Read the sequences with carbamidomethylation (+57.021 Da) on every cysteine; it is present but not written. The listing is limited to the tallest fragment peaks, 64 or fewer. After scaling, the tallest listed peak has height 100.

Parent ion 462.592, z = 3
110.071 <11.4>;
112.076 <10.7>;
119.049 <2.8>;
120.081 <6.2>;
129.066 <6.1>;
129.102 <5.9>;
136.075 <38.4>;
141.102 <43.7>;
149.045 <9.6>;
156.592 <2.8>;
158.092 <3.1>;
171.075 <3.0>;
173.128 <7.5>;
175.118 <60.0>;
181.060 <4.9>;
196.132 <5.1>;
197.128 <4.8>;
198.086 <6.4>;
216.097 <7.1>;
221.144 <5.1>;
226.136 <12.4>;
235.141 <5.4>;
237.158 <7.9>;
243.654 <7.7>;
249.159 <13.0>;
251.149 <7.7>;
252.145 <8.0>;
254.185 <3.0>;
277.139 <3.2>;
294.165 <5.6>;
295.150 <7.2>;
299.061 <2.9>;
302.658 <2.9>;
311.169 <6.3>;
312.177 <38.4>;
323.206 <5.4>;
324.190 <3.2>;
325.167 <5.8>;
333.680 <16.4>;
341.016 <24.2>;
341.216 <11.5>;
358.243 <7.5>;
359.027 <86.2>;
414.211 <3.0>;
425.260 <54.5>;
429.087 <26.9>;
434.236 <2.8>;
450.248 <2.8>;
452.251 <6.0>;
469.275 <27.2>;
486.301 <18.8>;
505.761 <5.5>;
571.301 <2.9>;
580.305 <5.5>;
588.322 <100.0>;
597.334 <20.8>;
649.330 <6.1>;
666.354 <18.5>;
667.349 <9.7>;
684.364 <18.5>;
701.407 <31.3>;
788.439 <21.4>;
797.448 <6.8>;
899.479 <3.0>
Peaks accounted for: 175.118 [y1+ +R] | 312.177 [y2+ +H] | 156.592 [y2++] | 425.260 [y3+ +L] | 588.322 [y4+ +Y] | 701.407 [y5+ +L] | 788.439 [y6+ +S] | 158.092 [y1-NH3+] | 294.165 [y2-H2O+] | 295.150 [y2-NH3+] | 571.301 [y4-NH3+] | 237.158 [b2-H2O+] | 324.190 [b3-H2O+] | 452.251 [b4-H2O+] | 580.305 [b5-H2O+] | 198.086 [int SQ-H2O] | 216.097 [int SQ] | 251.149 [int LH] | 414.211 [int YLH] | 110.071 [immonium H] | 136.075 [immonium Y]
Candidate: (+42.01)-VLSQQSLYLHR
Match confidence: fairly confident, 90%
Mods: acetylation on the N-terminus | Elemental formula: C62H100N18O18 | Share of listed intensity explained: 46%

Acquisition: Sample from Homo sapiens. The fragmentation method was HCD.